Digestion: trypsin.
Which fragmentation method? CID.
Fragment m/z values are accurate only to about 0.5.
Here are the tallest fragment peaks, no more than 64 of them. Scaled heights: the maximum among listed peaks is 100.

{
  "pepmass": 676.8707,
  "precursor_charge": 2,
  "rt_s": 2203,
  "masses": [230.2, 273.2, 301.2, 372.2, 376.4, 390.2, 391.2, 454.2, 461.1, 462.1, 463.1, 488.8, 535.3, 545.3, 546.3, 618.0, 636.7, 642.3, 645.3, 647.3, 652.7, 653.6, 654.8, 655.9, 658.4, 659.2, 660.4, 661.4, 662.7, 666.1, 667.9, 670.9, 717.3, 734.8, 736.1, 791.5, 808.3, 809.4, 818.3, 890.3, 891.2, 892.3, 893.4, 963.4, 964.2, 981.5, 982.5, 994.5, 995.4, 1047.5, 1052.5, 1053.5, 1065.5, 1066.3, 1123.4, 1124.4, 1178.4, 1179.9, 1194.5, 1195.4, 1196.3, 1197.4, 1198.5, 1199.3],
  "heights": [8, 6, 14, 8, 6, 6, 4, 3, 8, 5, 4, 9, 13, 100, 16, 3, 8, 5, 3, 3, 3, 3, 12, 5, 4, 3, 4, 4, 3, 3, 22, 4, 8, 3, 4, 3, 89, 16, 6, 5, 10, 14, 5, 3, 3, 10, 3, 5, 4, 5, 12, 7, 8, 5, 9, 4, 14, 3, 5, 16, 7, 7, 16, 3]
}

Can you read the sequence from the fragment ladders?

Precursor m/z 676.8707 at 2+ works out to 1351.727 Da neutral mass.

We read the y series from the C-terminus, starting from water plus a proton (19.018):
y(n) 545.3: +526.3 = a stretch of undetermined residues
y(n) 660.4: +115.1 = D
y(n) 717.3: +56.9 = G
y(n) 818.3: +101.0 = T
y(n) 981.5: +163.2 = Y
y(n) 1052.5: +71.0 = A
Mass difference, last y ion to MH+: 300.2 = A with the terminal +229.16

b ions: N-terminus first, starting mass one proton (1.007):
b1 301.2: +300.2 = A with the terminal +229.16
b2 372.2: +71.0 = A
b3 535.3: +163.1 = Y
b(n) 808.3: +273.0 = a gap consistent with C(+57.02) + L/I, or S + W
b(n) 994.5: +186.2 = a gap consistent with W, or A + D, or E + G, or S + V
b(n) 1065.5: +71.0 = A
From the final b ion to the whole peptide (MH+ minus water): 269.2 = a gap consistent with L/I + R

What the steps support is [+229.1629]-AAYTGD(186.2 Da)A(269.2 Da); they leave the rest open.

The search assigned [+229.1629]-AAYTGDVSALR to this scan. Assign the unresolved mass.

Gap 186.2 -> VS (186.100)
Gap 269.2 -> LR (269.185)
Total: 1351.730 Da calculated, 1351.727 Da from the precursor.

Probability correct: 99%
Peaks accounted for:
m/z 301.2: b1
m/z 372.2: b2
m/z 535.3: b3
m/z 545.3: y5
m/z 546.3: y5 iso1
m/z 642.3: y6-H2O
m/z 660.4: y6
m/z 667.9: parent-H2O^2
m/z 717.3: y7
m/z 808.3: b6
m/z 809.4: b6 iso1
m/z 818.3: y8
m/z 963.4: y9-H2O
m/z 981.5: y9
m/z 982.5: y9 iso1
m/z 994.5: b8
m/z 995.4: b8 iso1
m/z 1047.5: b9-H2O
m/z 1052.5: y10
m/z 1053.5: y10 iso1
m/z 1065.5: b9
m/z 1066.3: b9 iso1